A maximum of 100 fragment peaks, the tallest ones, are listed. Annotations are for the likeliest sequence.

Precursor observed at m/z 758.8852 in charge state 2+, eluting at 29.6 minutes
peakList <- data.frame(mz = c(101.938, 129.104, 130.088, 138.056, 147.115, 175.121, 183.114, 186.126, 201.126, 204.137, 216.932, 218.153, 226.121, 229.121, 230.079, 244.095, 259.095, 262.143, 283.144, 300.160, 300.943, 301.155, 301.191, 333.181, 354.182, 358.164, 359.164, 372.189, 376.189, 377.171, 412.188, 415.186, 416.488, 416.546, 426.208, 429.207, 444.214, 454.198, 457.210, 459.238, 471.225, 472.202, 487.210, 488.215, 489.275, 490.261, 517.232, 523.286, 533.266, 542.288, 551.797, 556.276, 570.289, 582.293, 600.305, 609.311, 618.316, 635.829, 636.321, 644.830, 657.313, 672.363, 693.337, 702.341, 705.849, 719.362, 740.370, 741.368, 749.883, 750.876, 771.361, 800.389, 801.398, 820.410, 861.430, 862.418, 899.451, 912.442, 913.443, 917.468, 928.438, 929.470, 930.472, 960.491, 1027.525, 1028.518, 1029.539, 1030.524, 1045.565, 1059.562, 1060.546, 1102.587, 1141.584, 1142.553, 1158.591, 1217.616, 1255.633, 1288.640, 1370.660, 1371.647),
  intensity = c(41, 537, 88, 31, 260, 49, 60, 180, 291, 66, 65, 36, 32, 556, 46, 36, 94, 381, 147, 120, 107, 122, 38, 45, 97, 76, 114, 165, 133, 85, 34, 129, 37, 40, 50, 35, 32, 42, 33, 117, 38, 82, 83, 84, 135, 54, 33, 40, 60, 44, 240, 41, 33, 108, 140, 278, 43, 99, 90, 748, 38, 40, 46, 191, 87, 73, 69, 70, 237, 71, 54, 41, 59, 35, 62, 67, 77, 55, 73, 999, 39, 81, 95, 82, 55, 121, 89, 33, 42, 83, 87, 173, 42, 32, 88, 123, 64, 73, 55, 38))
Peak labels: 917.468 = y8, 644.830 = y12²⁺, 229.121 = b2, 129.104 = y1-H2O, 262.143 = y2, 201.126 = a2, 609.311 = y11²⁺, 147.115 = y1, 551.797 = y10²⁺, 749.883 = p-H2O²⁺, 702.341 = y13²⁺, 186.126 = internal-GK, 1102.587 = y10, 372.189 = internal-AN[Deamidated]GK, 600.305 = b6, 489.275 = y4, 376.189 = y3, 415.186 = b4, 1217.616 = y11, 301.155 = internal-N[Deamidated]GK, 300.160 = b3, 459.238 = y8²⁺, 359.164 = y3-NH3, 582.293 = b6-H2O, 635.829 = y12-H2O²⁺, 636.321 = y12-NH3²⁺, 130.088 = y1-NH3, 899.451 = b9, 719.362 = y6, 1255.633 = b12, 1370.660 = b13, 693.337 = y13-H2O²⁺, 230.079 = internal-ND, 542.288 = internal-PTTEL, 618.316 = y5, 1045.565 = y9, 454.198 = b5-H2O, 1141.584 = b11, 523.286 = y9²⁺, 244.095 = internal-AN[Deamidated]G, 820.410 = y7
Ranked matches: {"LDAN[Deamidated]GKPTTELNDK": "99%"}
Modifications: deamidation on N4 | Error: +9.3 ppm | Explained intensity: 67% | Backbone bonds with an ion: 13 of 13

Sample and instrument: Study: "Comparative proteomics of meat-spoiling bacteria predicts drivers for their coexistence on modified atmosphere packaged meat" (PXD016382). Sample details: material: bacterial cells; medium: meat simulation medium; time: exponential growth phase. Cleaved with trypsin. Acquired on Q Exactive HF-X with HCD.